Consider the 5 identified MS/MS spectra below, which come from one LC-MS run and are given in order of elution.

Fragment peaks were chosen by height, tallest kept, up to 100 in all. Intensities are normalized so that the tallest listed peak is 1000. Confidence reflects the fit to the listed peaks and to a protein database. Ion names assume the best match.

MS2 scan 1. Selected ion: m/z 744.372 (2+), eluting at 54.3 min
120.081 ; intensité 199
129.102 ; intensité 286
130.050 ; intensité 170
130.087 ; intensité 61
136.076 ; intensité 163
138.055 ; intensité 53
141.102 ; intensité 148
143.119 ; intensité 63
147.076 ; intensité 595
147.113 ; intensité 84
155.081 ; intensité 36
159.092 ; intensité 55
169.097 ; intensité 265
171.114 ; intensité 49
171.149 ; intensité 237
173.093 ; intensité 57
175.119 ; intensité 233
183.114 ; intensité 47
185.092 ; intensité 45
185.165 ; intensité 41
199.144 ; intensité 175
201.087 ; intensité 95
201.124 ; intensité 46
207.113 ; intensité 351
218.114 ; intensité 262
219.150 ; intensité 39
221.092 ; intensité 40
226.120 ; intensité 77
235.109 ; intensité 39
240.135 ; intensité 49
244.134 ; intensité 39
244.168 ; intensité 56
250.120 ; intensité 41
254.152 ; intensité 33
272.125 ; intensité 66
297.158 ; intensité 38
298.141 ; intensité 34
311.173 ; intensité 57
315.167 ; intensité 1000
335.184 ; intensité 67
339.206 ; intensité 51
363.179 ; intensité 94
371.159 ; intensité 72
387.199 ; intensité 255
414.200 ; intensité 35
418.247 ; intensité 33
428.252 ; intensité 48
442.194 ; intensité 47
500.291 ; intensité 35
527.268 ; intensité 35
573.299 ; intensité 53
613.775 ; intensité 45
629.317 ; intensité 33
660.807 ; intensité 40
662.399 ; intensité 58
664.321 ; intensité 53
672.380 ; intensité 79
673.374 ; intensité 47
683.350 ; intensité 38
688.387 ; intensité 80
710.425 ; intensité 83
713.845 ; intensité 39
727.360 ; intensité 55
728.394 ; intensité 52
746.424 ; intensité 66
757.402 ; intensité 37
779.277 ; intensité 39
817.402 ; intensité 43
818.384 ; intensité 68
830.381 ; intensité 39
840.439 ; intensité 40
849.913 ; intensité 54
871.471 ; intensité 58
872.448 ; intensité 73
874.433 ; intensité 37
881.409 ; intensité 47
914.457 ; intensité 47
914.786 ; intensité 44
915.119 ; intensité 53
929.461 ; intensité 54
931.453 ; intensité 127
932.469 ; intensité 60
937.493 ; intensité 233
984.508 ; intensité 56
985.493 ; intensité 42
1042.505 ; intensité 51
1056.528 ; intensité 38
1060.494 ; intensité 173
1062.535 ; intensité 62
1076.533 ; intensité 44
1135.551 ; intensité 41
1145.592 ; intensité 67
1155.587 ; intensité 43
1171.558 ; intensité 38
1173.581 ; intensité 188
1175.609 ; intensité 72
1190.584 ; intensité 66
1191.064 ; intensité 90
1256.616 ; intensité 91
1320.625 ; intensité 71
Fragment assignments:
y1 147.076
y2 218.114
y3 315.167
y9 931.453
b4 428.252
b7 757.402
b8 872.448
b9 929.461
b10 1060.494
b11 1173.581
y1-NH3 130.050
y2-NH3 201.087
y3-H2O 297.158
y3-NH3 298.141
b10-H2O 1042.505
b11-H2O 1155.587
a11 1145.592
Top hit: LEKGESIDGMIPAQ
ID confidence: high

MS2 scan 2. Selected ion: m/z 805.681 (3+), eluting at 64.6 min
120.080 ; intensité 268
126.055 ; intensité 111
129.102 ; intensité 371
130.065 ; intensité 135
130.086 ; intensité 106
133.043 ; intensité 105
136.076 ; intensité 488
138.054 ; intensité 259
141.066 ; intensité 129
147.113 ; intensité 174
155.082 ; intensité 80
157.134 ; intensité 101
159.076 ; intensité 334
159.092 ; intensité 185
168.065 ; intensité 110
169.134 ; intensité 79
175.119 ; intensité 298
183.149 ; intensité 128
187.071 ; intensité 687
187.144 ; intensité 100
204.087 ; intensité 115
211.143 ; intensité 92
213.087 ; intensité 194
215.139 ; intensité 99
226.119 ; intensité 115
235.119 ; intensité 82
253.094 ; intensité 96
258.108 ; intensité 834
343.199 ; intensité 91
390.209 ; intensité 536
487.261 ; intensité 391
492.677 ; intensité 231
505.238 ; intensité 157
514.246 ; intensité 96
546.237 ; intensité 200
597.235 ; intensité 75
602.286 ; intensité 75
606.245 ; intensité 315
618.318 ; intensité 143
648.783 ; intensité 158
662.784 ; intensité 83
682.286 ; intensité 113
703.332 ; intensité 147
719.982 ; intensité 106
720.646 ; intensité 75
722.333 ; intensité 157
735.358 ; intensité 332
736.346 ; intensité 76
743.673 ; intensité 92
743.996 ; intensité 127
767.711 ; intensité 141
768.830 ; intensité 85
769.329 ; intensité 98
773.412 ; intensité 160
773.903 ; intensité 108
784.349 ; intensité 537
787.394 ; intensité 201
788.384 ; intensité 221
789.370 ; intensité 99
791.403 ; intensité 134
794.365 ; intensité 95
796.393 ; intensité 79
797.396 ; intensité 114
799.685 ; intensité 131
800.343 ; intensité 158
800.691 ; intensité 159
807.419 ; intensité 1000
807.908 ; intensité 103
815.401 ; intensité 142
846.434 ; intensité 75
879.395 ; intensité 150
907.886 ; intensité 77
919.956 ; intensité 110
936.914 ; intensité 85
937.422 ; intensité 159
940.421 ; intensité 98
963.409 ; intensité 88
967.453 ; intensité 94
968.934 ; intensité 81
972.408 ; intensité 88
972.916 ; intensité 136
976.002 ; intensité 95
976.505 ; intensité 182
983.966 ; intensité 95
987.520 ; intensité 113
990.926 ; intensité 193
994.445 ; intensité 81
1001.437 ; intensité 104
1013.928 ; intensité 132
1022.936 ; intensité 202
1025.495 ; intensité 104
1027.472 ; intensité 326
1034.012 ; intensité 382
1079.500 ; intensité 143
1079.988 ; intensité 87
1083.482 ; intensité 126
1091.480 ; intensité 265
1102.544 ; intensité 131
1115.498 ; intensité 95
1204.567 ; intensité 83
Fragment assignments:
y1 175.119
y4 390.209
y5 505.238
y6 618.318
y8 879.395
y9 994.445
y10 1091.480
y10^2 546.237
y11 1204.567
y16^2 907.886
y17^2 972.408
y18^2 1022.936
y19^3 719.982
b2 187.071
b3 258.108
y8-CH4SO 815.401
y10-CH4SO^2 514.246
y17-H2O^2 963.409
y18-CH4SO^2 990.926
y18-H2O^2 1013.928
a2 159.076
precursor-CH4SO^3 784.349
precursor-H2O^3 799.685
y17^2+i 972.916
Top hit: GEALTEETDVQLPDNM[Oxidation]IDGSAR with a calcium ion in place of two protons (+37.947 Da) (unlocalised)
ID confidence: fairly high

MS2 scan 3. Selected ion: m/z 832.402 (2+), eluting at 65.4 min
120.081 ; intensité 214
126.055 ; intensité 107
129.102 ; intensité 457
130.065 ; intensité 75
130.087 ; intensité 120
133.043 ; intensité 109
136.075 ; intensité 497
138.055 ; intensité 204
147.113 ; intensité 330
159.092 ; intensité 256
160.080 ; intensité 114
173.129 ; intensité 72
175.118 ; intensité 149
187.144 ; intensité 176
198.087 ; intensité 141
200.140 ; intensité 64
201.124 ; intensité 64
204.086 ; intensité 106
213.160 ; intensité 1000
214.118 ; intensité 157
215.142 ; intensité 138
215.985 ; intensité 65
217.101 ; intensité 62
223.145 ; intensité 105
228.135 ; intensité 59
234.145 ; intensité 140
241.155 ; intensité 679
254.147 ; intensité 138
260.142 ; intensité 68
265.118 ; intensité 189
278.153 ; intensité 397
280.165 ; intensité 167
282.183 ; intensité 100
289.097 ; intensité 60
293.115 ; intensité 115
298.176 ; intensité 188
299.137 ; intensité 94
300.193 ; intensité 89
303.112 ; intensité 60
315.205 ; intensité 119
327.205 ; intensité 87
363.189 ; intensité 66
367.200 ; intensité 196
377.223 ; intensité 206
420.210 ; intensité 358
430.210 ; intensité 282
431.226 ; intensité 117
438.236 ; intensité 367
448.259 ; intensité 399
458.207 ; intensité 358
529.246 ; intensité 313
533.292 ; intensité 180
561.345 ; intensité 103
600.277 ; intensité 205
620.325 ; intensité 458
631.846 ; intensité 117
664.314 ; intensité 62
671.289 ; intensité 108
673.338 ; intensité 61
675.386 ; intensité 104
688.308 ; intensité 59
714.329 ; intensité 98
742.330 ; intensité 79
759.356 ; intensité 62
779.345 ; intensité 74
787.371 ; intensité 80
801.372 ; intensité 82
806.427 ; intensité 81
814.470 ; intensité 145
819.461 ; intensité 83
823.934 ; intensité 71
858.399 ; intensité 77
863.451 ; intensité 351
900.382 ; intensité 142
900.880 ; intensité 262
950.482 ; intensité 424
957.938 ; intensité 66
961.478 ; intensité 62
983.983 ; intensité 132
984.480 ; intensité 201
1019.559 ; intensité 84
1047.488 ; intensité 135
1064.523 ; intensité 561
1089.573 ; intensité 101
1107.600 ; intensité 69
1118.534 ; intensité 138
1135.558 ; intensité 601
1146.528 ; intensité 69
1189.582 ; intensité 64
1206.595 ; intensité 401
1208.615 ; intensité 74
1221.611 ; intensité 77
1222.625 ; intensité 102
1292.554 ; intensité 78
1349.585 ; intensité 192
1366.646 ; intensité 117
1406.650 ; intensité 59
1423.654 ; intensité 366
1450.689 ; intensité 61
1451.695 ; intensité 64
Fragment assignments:
y1 147.113
y2 278.153
y3 377.223
y4 448.259
y5 561.345
y6 675.386
y7 806.427
y8 863.451
y9 950.482
y10 1064.523
y11 1135.558
y12 1206.595
y13 1366.646
y14 1423.654
b2 241.155
b3 298.176
b4 458.207
b5 529.246
b6 600.277
b7 714.329
y1-H2O 129.102
y1-NH3 130.087
y2-H2O 260.142
y10-NH3 1047.488
y11-NH3 1118.534
y12-NH3 1189.582
b2-H2O 223.145
b3-H2O 280.165
a2 213.160
a4 430.210
int. NI-CO 200.140
int. NI 228.135
int. GC[Carbamidomethyl]A 289.097
int. C[Carbamidomethyl]AA 303.112
immonium C(cam) 133.043
Top hit: [Delta:H(2)C(2)]-ITGC[Carbamidomethyl]AANSGMNIAVMK
ID confidence: fairly high

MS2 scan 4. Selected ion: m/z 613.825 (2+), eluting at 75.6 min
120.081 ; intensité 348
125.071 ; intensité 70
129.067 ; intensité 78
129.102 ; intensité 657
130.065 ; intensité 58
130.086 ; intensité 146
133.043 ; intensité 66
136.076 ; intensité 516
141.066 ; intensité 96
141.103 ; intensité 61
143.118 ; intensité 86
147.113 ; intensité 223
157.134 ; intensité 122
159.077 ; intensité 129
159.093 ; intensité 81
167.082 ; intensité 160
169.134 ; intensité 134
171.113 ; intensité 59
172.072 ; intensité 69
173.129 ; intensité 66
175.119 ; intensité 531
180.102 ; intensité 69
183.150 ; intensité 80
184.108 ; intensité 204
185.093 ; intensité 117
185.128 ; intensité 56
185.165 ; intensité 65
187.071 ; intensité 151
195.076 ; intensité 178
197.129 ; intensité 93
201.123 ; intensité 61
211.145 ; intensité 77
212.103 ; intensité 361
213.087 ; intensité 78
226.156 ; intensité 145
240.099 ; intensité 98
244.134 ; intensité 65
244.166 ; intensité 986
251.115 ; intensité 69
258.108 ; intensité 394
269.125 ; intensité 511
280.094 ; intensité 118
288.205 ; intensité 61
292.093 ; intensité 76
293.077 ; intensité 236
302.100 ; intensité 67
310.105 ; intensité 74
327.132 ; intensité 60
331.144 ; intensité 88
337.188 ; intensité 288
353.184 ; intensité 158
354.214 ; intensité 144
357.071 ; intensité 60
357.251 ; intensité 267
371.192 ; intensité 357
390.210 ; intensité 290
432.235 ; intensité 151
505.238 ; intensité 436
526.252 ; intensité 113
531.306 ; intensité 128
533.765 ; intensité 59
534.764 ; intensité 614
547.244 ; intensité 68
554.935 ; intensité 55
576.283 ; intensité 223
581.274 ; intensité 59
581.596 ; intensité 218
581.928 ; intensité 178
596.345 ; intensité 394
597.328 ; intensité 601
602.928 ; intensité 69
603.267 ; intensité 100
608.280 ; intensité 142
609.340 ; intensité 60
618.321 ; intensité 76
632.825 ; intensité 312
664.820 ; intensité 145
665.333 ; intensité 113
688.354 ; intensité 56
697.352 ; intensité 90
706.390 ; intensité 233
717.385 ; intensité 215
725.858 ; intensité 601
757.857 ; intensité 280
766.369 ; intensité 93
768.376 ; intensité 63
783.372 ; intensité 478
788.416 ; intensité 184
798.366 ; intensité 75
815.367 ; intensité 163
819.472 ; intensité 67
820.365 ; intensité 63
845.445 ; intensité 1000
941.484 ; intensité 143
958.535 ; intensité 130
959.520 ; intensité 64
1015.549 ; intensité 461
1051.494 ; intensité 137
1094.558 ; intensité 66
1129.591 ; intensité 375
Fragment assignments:
y1 175.119
y3 432.235
y4 531.306
y5 717.385
y6 788.416
y7 845.445
y8 958.535
y9 1015.549
y10 1129.591
b2 212.103
b3 269.125
b2-NH3 195.076
b3-H2O 251.115
a2 184.108
immonium W 159.093
Top hit: PNGIGAWVAWR
ID confidence: high

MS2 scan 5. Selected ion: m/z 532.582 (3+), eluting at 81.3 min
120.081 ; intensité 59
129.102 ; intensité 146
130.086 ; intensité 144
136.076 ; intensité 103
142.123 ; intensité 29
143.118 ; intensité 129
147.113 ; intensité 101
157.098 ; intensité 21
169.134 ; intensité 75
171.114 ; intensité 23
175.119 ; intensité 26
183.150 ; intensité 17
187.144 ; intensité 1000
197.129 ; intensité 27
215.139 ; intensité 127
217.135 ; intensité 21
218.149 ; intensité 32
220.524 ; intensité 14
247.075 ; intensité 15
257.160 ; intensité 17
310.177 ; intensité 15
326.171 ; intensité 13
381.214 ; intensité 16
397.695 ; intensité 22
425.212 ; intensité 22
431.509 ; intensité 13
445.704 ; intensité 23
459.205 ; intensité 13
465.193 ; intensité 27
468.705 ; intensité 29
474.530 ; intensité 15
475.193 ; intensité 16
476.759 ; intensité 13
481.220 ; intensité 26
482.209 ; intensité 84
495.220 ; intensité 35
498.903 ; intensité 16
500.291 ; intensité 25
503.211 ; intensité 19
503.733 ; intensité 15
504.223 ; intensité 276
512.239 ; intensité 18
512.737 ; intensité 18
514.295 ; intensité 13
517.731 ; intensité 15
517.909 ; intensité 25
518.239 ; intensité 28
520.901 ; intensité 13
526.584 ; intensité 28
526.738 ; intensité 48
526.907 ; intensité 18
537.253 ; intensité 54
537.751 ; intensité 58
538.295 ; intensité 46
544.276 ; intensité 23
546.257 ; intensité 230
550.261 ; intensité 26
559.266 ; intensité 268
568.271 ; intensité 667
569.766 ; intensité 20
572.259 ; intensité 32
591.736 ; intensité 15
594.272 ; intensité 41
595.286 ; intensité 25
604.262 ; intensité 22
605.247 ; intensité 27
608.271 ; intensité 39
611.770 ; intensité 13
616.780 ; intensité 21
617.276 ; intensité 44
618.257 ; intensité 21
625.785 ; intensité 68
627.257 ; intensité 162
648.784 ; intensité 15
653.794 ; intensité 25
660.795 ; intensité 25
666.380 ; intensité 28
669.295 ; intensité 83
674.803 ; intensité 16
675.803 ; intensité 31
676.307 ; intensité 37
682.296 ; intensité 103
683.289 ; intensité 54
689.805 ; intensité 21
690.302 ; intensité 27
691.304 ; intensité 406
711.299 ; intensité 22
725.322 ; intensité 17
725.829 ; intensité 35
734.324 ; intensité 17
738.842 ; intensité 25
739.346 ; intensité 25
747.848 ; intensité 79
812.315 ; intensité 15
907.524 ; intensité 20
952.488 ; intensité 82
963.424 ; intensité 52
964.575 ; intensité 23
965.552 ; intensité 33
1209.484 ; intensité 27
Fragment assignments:
y1 147.113
y2 218.149
y3 381.214
y4 544.276
y6 812.315
y9^2 568.271
y10^2 625.785
y11^2 691.304
y12^2 747.848
y12^3 498.903
b2 215.139
y1-H2O 129.102
y1-NH3 130.086
y9-H2O^2 559.266
y10-H2O^2 616.780
y10-NH3^2 617.276
y11-H2O^2 682.296
y12-H2O^2 738.842
b2-H2O 197.129
a2 187.144
precursor-H2O^3 526.584
precursor-NH3^3 526.907
int. MD 247.075
int. DPI 326.171
immonium Y 136.076
y12-H2O^2+i 739.346
Top hit: TLMDPIITEYYAK + a calcium ion in place of two protons (+37.947 Da) (site open)
ID confidence: fairly high

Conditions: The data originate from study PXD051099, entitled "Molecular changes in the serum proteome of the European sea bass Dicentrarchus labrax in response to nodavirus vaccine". Species: Dicentrarchus labrax. Proteins were subjected to digestion with trypsin. For these measurements the instrument was Orbitrap Exploris 480.